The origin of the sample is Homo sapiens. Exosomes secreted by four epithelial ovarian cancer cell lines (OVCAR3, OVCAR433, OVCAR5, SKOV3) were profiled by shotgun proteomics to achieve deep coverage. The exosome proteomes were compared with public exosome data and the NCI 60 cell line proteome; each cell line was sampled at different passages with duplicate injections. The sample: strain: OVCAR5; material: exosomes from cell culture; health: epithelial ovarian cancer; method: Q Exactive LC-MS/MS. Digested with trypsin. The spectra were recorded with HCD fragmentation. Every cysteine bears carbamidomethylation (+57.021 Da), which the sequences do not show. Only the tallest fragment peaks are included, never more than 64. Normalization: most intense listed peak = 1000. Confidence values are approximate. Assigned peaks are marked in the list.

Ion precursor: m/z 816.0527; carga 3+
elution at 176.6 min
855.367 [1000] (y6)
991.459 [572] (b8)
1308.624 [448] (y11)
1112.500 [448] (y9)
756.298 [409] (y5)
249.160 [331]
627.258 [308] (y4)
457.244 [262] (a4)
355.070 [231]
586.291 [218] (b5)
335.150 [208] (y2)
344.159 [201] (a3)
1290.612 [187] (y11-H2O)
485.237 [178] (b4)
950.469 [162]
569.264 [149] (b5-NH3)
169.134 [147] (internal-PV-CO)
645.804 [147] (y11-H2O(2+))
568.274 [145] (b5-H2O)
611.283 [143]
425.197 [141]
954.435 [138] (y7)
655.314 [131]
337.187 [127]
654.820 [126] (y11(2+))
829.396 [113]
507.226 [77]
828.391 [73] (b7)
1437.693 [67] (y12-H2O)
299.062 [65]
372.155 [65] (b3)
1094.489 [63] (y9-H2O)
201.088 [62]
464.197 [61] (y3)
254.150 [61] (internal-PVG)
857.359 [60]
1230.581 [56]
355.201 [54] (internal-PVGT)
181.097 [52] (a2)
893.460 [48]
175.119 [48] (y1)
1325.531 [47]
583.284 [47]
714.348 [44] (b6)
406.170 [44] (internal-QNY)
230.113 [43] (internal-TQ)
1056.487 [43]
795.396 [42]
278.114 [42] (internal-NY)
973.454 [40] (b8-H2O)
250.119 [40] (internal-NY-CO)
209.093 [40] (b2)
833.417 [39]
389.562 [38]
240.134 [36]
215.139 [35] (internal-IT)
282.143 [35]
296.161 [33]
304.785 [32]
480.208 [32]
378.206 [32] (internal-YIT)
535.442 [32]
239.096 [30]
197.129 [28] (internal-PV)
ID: [Gln->pyro-Glu]-QPYITQNYFPVGTVVEYECR, 99%
Modified residues: cyclisation to pyroglutamate on the N-terminus
Error: +2.1 ppm
Matched intensity: 74%
Cleavages seen: 16 of 19
Source protein: Complement decay-accelerating factor (CD55, P08174)
Location: 111-130
Protein's organism: Homo sapiens
Residues whose order the peaks leave open: Q1-P2, P10-V11, G12-T13